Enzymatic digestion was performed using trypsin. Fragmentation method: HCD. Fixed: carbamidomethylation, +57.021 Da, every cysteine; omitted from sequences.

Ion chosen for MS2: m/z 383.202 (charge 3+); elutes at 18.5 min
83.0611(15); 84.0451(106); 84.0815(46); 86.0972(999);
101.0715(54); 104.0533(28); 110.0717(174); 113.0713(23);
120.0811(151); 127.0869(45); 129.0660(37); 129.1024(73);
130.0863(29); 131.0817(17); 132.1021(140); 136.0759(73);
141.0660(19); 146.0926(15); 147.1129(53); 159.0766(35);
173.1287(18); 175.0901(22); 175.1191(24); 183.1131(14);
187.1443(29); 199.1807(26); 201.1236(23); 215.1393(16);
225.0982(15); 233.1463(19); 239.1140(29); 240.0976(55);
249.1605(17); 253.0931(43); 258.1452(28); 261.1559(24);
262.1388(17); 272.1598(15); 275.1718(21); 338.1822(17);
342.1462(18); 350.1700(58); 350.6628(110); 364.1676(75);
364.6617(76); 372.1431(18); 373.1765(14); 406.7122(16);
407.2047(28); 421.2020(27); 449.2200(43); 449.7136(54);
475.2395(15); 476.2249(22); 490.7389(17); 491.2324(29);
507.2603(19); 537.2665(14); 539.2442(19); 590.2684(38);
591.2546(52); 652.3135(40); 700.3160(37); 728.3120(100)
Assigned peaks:
84.0451,immonium Q-NH3
86.0972,immonium L/I
101.0715,a1
110.0717,immonium H
131.0817,GT-CO internal
132.1021,y1
141.0660,GT-H2O internal
159.0766,GT internal
215.1393,y2-H2O
225.0982,HD-CO internal
233.1463,y2
239.1140,b2-H2O
240.0976,b2-NH3
253.0931,HD internal
272.1598,y3-H2O
338.1822,b3-H2O
364.1676,b6-H2O²⁺
364.6617,b6-NH3²⁺
373.1765,b6²⁺
421.2020,b7-NH3²⁺
449.2200,b8-H2O²⁺
449.7136,b8-NH3²⁺
475.2395,b4-H2O
476.2249,b4-NH3
590.2684,b5-H2O
591.2546,b5-NH3
728.3120,b6-NH3
Sequences that fit:
#1 QQVHDHLGTL	90%
Mods: none; Bonds covered: 3 of 9; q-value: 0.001; Stretches of unproven order: Q1-H6, L7-G8